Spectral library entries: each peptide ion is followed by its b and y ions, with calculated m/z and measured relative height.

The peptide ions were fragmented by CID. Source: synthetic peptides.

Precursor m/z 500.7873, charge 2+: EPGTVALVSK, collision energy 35
* (147.113 0.7) = y1
* (227.103 0.2) = b2
* (234.145 16.8) = y2
* (259.171 0.1) = y5++
* (284.124 0.2) = b3
* (308.705 0.6) = y6++
* (333.213 12.0) = y3
* (359.229 0.2) = y7++
* (385.172 0.3) = b4
* (387.740 7.8) = y8++
* (436.266 0.7) = y9++
* (446.297 11.1) = y4
* (484.240 1.4) = b5
* (517.334 100.0) = y5
* (555.277 0.1) = b6
* (616.403 31.6) = y6
* (668.361 0.2) = b7
* (717.451 1.1) = y7
* (767.430 0.3) = b8
* (774.472 6.2) = y8
* (854.462 0.1) = b9
* (871.525 0.1) = y9

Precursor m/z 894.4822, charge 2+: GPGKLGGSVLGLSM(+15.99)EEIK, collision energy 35
* (260.197 2.5) = y2
* (340.198 18.5) = b4
* (377.216 0.4) = b9++
* (389.239 27.0) = y3
* (453.282 32.1) = b5
* (462.269 1.6) = b11++
* (510.303 13.5) = b6
* (518.273 4.9) = y9++
* (518.282 4.9) = y4
* (562.327 0.5) = b13++
* (567.325 11.7) = b7
* (611.323 1.7) = y11++
* (635.845 1.2) = b14++
* (639.834 1.7) = y12++
* (654.357 22.1) = b8
* (665.317 9.1) = y5
* (668.345 2.1) = y13++
* (700.366 28.5) = b15++
* (752.349 55.0) = y6
* (753.425 73.9) = b9
* (764.887 10.4) = b16++
* (788.934 27.6) = y15++
* (817.445 37.8) = y16++
* (821.429 11.3) = b17++
* (865.434 17.5) = y7
* (866.509 90.9) = b10
* (922.455 74.6) = y8
* (923.531 40.8) = b11
* (1035.539 61.0) = y9
* (1036.615 88.7) = b12
* (1123.647 10.9) = b13
* (1134.608 24.0) = y10
* (1221.640 19.4) = y11
* (1270.682 4.5) = b14
* (1278.661 23.5) = y12
* (1335.682 100.0) = y13
* (1399.725 11.2) = b15
* (1448.766 46.7) = y14
* (1528.768 17.5) = b16
* (1576.861 1.6) = y15
* (1633.883 2.7) = y16
* (1641.852 4.5) = b17

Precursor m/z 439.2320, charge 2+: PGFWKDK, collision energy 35
* (147.113 22.1) = y1
* (155.081 39.0) = b2
* (262.140 30.4) = y2
* (288.661 0.3) = y4++
* (302.150 31.2) = b3
* (308.666 0.5) = b5++
* (362.195 16.1) = y5++
* (366.179 11.3) = b6++
* (390.235 31.4) = y3
* (390.706 31.4) = y6++
* (488.229 22.1) = b4
* (576.314 57.7) = y4
* (616.324 30.1) = b5
* (723.382 63.3) = y5
* (731.351 49.6) = b6
* (780.404 100.0) = y6

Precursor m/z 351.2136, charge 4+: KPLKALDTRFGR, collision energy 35
* (113.581 0.1) = b2++
* (116.574 0.1) = y2++
* (156.450 0.1) = b4+++
* (170.123 0.1) = b3++
* (175.119 0.8) = y1
* (179.108 0.1) = y4+++
* (180.129 0.1) = b5+++
* (226.155 1.4) = b2
* (232.140 0.4) = y2
* (234.171 0.2) = b4++
* (251.133 0.3) = y6+++
* (256.166 0.2) = b7+++
* (268.159 0.4) = y4++
* (269.689 0.4) = b5++
* (288.828 1.6) = y7+++
* (326.231 1.2) = b6++
* (339.239 6.1) = b3
* (341.882 2.7) = b9+++
* (355.205 0.8) = y9+++
* (376.196 19.9) = y6++
* (379.209 1.4) = y3
* (383.745 34.1) = b7++
* (390.905 0.8) = b10+++
* (425.251 100.0) = y11+++
* (432.738 7.4) = y7++
* (467.334 2.4) = b4
* (468.257 14.2) = y8++
* (512.319 0.1) = b9++
* (532.304 8.2) = y9++
* (535.310 0.1) = y4
* (538.371 0.3) = b5
* (588.846 2.6) = y10++
* (614.364 0.1) = b11++
* (636.358 0.9) = y5
* (637.372 0.6) = y11++
* (651.455 0.1) = b6
* (751.385 0.1) = y6
* (766.482 0.1) = b7
* (864.469 0.1) = y7
* (935.506 0.1) = y8

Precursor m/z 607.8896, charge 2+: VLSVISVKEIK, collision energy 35
* (213.160 13.4) = b2
* (260.197 36.5) = y2
* (300.192 12.3) = b3
* (352.221 0.9) = y6++
* (389.239 8.1) = y3
* (399.260 10.8) = b4
* (408.763 6.9) = y7++
* (458.297 5.7) = y8++
* (478.295 1.8) = b9++
* (501.813 100.0) = y9++
* (512.344 6.8) = b5
* (517.334 11.5) = y4
* (558.355 30.6) = y10++
* (599.376 41.5) = b6
* (616.403 9.6) = y5
* (698.445 4.8) = b7
* (703.435 63.3) = y6
* (816.519 63.1) = y7
* (826.540 2.6) = b8
* (915.587 16.7) = y8
* (955.582 65.8) = b9
* (1002.619 66.7) = y9
* (1068.666 21.7) = b10
* (1115.703 2.0) = y10

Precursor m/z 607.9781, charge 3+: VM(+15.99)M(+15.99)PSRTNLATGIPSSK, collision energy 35
* (234.145 0.4) = y2
* (247.111 12.3) = b2
* (266.160 1.0) = y5++
* (321.177 0.9) = y3
* (345.195 2.2) = y7++
* (367.670 1.3) = b6++
* (380.714 1.2) = y8++
* (394.146 9.9) = b3
* (418.194 17.5) = b7++
* (418.230 17.5) = y4
* (437.256 1.5) = y9++
* (475.215 15.1) = b8++
* (491.199 1.0) = b4
* (531.757 28.2) = b9++
* (544.801 3.3) = y11++
* (567.276 35.4) = b10++
* (578.231 3.7) = b5
* (588.335 28.1) = y6
* (617.800 7.1) = b11++
* (622.852 2.5) = y12++
* (646.310 7.2) = b12++
* (666.367 1.0) = y13++
* (689.383 43.5) = y7
* (702.852 12.1) = b13++
* (714.894 67.6) = y14++
* (734.332 1.0) = b6
* (751.379 0.2) = b14++
* (760.420 28.7) = y8
* (788.412 100.0) = y15++
* (794.895 0.6) = b15++
* (835.380 1.3) = b7
* (838.411 1.3) = b16++
* (861.929 2.9) = y16++
* (873.504 4.6) = y9
* (949.423 3.1) = b8
* (987.547 1.1) = y10
* (1062.507 1.5) = b9
* (1088.595 0.6) = y11
* (1133.544 2.4) = b10
* (1291.613 0.1) = b12
* (1404.697 0.1) = b13

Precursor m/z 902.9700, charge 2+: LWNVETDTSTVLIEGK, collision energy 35
* (300.171 12.0) = b2
* (333.177 19.6) = y3
* (414.214 19.3) = b3
* (423.750 0.1) = y8++
* (446.261 21.3) = y4
* (513.282 22.7) = b4
* (559.345 44.7) = y5
* (582.311 0.1) = y11++
* (642.325 18.8) = b5
* (646.833 0.2) = y12++
* (658.413 11.4) = y6
* (743.372 9.0) = b6
* (759.461 16.1) = y7
* (846.428 26.9) = y15++
* (846.493 26.9) = y8
* (858.399 11.5) = b7
* (947.541 24.7) = y9
* (959.447 9.1) = b8
* (1046.479 5.6) = b9
* (1062.568 35.4) = y10
* (1147.527 3.1) = b10
* (1163.615 74.0) = y11
* (1246.595 12.8) = b11
* (1292.658 100.0) = y12
* (1359.679 15.2) = b12
* (1391.726 22.3) = y13
* (1472.763 25.1) = b13
* (1505.769 33.4) = y14
* (1601.806 9.5) = b14
* (1658.827 0.7) = b15
* (1691.849 0.1) = y15

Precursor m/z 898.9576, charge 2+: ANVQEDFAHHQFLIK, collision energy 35
* (260.197 2.1) = y2
* (285.156 1.7) = b3
* (373.281 4.4) = y3
* (413.214 1.0) = b4
* (497.285 1.5) = y8++
* (520.349 6.1) = y4
* (542.257 2.1) = b5
* (570.819 3.5) = y9++
* (575.257 1.4) = b10++
* (628.333 1.5) = y10++
* (639.286 14.3) = b11++
* (648.408 10.5) = y5
* (657.284 3.3) = b6
* (712.821 38.4) = b12++
* (756.883 23.2) = y12++
* (769.363 100.0) = b13++
* (785.467 25.3) = y6
* (804.352 7.3) = b7
* (806.418 23.0) = y13++
* (825.905 81.5) = b14++
* (863.439 7.0) = y14++
* (875.389 6.6) = b8

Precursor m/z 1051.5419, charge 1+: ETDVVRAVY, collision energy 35
* (346.124 0.8) = b3
* (352.187 0.1) = y3
* (445.193 2.0) = b4
* (508.288 4.7) = y4
* (544.261 2.4) = b5
* (607.356 4.7) = y5
* (700.362 19.7) = b6
* (706.425 100.0) = y6
* (771.400 11.8) = b7
* (821.452 7.2) = y7
* (870.468 25.3) = b8
* (922.499 37.2) = y8

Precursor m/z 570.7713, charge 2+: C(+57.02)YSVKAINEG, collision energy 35
* (205.082 9.3) = y2
* (316.174 0.6) = y6++
* (319.125 27.8) = y3
* (319.652 2.9) = b5++
* (324.101 34.8) = b2
* (355.171 3.2) = b6++
* (409.224 1.4) = y8++
* (411.133 23.5) = b3
* (432.209 7.6) = y4
* (490.756 6.2) = y9++
* (503.246 14.1) = y5
* (510.202 20.7) = b4
* (533.255 91.9) = b9++
* (631.341 33.4) = y6
* (638.297 6.1) = b5
* (709.334 10.9) = b6
* (730.409 17.5) = y7
* (817.441 100.0) = y8
* (822.418 67.5) = b7
* (936.461 36.3) = b8
* (980.505 2.4) = y9

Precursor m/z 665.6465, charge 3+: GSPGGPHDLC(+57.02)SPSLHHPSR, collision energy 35
* (242.114 1.8) = b3
* (248.635 7.0) = y4++
* (262.151 3.5) = y2
* (295.638 2.2) = b7++
* (299.135 4.1) = b4
* (317.164 14.2) = y5++
* (353.151 3.4) = b8++
* (356.156 4.8) = b5
* (359.204 70.4) = y3
* (453.209 2.4) = b6
* (465.749 35.5) = y8++
* (496.263 62.6) = y4
* (509.265 26.3) = y9++
* (533.225 3.1) = b11++
* (581.751 100.0) = b12++
* (589.280 10.5) = y10++
* (590.268 15.1) = b7
* (625.267 13.6) = b13++
* (633.322 51.8) = y5
* (645.822 41.6) = y11++
* (703.336 29.8) = y12++
* (705.295 11.3) = b8
* (746.406 13.8) = y6
* (750.338 30.6) = b15++
* (818.868 58.0) = b16++
* (820.392 31.1) = y14++
* (833.438 8.3) = y7
* (848.902 18.6) = y15++
* (867.394 2.7) = b17++
* (877.413 63.0) = y16++
* (910.910 13.8) = b18++
* (925.939 55.6) = y17++
* (930.490 14.1) = y8
* (969.455 1.1) = y18++
* (978.410 4.4) = b10
* (1017.522 8.2) = y9
* (1065.442 9.4) = b11
* (1162.495 6.5) = b12
* (1177.553 1.5) = y10
* (1249.527 0.8) = b13
* (1290.637 1.3) = y11
* (1362.611 4.6) = b14
* (1405.664 0.7) = y12
* (1499.670 0.9) = b15

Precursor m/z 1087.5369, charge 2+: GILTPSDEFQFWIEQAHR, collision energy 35
* (312.178 1.7) = y2
* (383.215 4.5) = y3
* (385.245 3.6) = b4
* (482.297 6.5) = b5
* (511.274 10.8) = y4
* (569.329 1.2) = b6
* (607.807 0.1) = y9++
* (640.316 22.4) = y5
* (681.341 1.2) = y10++
* (684.356 1.8) = b7
* (745.862 1.5) = y11++
* (753.400 23.3) = y6
* (803.376 4.1) = y12++
* (813.399 3.6) = b8
* (846.892 2.4) = y13++
* (895.418 100.0) = y14++
* (939.480 29.9) = y7
* (945.942 46.0) = y15++
* (960.467 2.9) = b9
* (1000.481 2.5) = b17++
* (1002.484 21.8) = y16++
* (1059.026 6.2) = y17++
* (1214.607 14.1) = y9
* (1235.594 6.9) = b11
* (1361.675 14.6) = y10
* (1421.674 5.1) = b12
* (1490.718 14.3) = y11
* (1534.758 4.6) = b13
* (1605.745 5.3) = y12
* (1663.800 3.5) = b14
* (1692.776 3.2) = y13
* (1789.829 34.3) = y14
* (1791.859 3.2) = b15
* (1862.896 2.1) = b16
* (1890.877 3.2) = y15

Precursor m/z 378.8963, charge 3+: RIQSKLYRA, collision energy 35
* (199.629 2.5) = b3++
* (205.113 0.1) = y3++
* (243.145 0.8) = b4++
* (246.156 2.9) = y2
* (261.655 16.1) = y4++
* (270.192 11.9) = b2
* (307.193 2.3) = b5++
* (325.703 7.2) = y5++
* (363.735 22.9) = b6++
* (369.219 8.0) = y6++
* (398.251 26.9) = b3
* (409.219 74.6) = y3
* (433.248 2.2) = y7++
* (445.266 1.0) = b7++
* (485.283 34.1) = b4
* (489.790 1.6) = y8++
* (522.303 100.0) = y4
* (523.317 26.0) = b8++
* (613.378 19.6) = b5
* (650.398 3.2) = y5
* (726.462 0.3) = b6
* (737.430 3.8) = y6
* (865.489 0.9) = y7
* (889.525 0.1) = b7
* (978.573 0.1) = y8